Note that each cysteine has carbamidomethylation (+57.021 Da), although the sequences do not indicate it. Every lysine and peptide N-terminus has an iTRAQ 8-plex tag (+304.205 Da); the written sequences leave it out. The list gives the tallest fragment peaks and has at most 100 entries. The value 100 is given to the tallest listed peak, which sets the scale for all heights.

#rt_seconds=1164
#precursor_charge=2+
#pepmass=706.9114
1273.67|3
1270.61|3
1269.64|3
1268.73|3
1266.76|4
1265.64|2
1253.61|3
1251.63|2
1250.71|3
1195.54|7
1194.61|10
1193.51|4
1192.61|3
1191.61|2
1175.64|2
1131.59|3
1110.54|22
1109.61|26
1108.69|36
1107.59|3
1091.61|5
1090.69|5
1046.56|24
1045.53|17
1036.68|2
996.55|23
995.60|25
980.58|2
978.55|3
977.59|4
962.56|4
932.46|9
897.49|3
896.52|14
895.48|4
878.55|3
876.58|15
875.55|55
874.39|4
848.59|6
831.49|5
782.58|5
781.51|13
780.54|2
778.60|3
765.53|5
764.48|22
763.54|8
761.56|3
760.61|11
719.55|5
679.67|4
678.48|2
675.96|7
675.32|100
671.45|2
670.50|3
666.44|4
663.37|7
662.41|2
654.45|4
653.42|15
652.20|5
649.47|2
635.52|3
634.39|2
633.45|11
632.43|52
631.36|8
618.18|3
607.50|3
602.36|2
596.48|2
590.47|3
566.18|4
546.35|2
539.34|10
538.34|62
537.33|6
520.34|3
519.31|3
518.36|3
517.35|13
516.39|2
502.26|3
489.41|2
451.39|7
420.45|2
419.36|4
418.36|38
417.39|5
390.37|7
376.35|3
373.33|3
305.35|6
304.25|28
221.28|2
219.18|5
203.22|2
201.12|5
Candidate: LVDQDSK
Confidence in the match: low
Alternatives: VLDQDSK (very low)
Two adjacent residues could be the other way round.
Neutral mass: 1411.808 Da
Matched peaks (best match): a1 390.37; b1 418.36; b1 iso1 419.36; y1 451.39; a2 489.41; b2 517.35; b2 iso1 518.36; y2 538.34; y2 iso1 539.34; b3 632.43; b3 iso1 633.45; y3-H2O 635.52; y3 653.42; y3 iso1 654.45; b4 760.61; b4 iso1 761.56; y4-H2O 763.54; y4-NH3 764.48; y4-NH3 iso1 765.53; y4 781.51; y4 iso1 782.58; b5 875.55; b5 iso1 876.58; y5-H2O 878.55; y5 896.52; y5 iso1 897.49; b6 962.56; y6-H2O 977.59; y6 995.60

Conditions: Species sampled: Rattus rattus. Sample conditions: material: INS-1E insulinoma cells; strain: INS-1E. Enzymatic digestion was performed using trypsin. The mass spectrometer used was LTQ Orbitrap Velos, with CID as the fragmentation method. Fragments were measured at unit resolution, so match them within 0.5 m/z.